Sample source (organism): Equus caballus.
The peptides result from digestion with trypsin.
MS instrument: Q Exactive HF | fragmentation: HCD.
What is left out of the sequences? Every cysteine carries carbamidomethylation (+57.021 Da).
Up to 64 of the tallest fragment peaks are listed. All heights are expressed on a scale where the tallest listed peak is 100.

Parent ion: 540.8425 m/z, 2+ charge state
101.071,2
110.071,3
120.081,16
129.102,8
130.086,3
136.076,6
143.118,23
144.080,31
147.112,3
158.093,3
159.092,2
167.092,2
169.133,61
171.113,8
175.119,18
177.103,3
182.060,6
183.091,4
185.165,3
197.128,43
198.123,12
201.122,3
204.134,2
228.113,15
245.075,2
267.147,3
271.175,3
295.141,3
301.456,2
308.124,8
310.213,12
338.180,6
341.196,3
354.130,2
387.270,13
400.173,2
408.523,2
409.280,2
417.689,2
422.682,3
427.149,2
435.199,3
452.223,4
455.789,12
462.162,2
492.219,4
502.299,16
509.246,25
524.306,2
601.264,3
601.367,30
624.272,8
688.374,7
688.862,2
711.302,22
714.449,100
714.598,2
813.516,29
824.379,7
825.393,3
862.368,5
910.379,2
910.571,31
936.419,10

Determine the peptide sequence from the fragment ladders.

In neutral form, the 2+ precursor at m/z 540.8425 has a mass of 1079.670 Da.

Start at 19.018 (water plus a proton) and follow the y series from the C-terminus:
y1 175.119: +156.101 = R
y3 387.270: +212.151 = maybe L/I + V; order not shown
y4 502.299: +115.029 = D
y5 601.367: +99.068 = V
y6 714.449: +113.082 = L/I
y7 813.516: +99.067 = V
y8 910.571: +97.055 = P
Gap from the last y ion to MH+: 170.11 = maybe A + V, or G + L/I; order not shown

Combined: {170.11}PVLVD{212.151}R. These steps give only the mass of each gap. L is written for L/I.

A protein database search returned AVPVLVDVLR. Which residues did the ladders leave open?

- AV: calculated 170.106, observed 170.11
- VL: calculated 212.152, observed 212.151
Whole peptide: calculated 1079.670 Da, measured 1079.670.

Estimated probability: 99%
Assigned peaks:
  175.119 y1+
  387.270 y3+
  502.299 y4+
  601.367 y5+
  714.449 y6+
  813.516 y7+
  910.571 y8+
  455.789 y8++
  171.113 b2+
  158.093 y1-NH3+
  271.175 y2-NH3+
  143.118 a2+
  169.133 int(VP-CO)
  197.128 int(VP)
  310.213 int(PVL)
  409.280 int(VPVL)
  524.306 int(PVLVD)